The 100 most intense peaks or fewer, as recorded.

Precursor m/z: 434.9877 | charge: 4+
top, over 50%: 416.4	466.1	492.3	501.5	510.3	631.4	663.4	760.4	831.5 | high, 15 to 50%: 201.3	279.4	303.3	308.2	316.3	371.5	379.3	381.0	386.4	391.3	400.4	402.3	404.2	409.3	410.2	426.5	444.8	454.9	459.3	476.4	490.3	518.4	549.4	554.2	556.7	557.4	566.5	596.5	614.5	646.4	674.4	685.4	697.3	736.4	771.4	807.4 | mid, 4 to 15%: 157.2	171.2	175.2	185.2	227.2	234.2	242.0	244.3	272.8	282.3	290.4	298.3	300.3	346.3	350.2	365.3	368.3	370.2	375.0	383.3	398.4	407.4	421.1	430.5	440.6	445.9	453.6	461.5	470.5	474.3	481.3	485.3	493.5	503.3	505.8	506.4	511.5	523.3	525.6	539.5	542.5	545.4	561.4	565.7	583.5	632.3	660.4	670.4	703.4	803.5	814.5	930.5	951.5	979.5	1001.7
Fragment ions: 303.3 is y(2); 308.2 is b(2); 391.3 is b(3)-H2O; 404.2 is y(3) or b(7)^2+; 409.3 is b(3); 410.2 is y(11)^3+; 416.4 is y(7)^2+; 444.8 is b(8)-H2O^2+; 466.1 is y(8)^2+; 501.5 is y(9)^2+; 510.3 is b(4); 511.5 is b(4) isotope; 518.4 is y(4); 614.5 is y(11)^2+; 631.4 is y(5); 632.3 is y(5) isotope; 736.4 is b(6); 760.4 is y(6); 807.4 is b(7); 831.5 is y(7); 930.5 is y(8); 1001.7 is y(9)
Possible peptides:
1. LH[Carbamidomethyl]TTPEAVAELNTRK: about even, 60%
2. [Carbamidomethyl]-LHTTPEAVAELNTRK: less likely, 25%
3. another sequence or form: less likely, 15%
The site of the modification is ambiguous.
Observed mass: 1735.922 Da

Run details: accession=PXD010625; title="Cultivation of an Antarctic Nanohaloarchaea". Sample details: run type: fraction series; organism: Candidatus Nanohaloarchaeum antarcticus with Halorubrum lacusprofundi (enrichment co-culture); material: cells (whole cell protein extract); extract: SDS-PAGE gel slice, in-gel trypsin digest; fraction: gel slice below 52 kDa. Proteolytic enzyme: trypsin. Tandem mass spectra were obtained on Orbitrap Fusion Lumos. Fragments were measured at unit resolution, so match them within 0.5 m/z.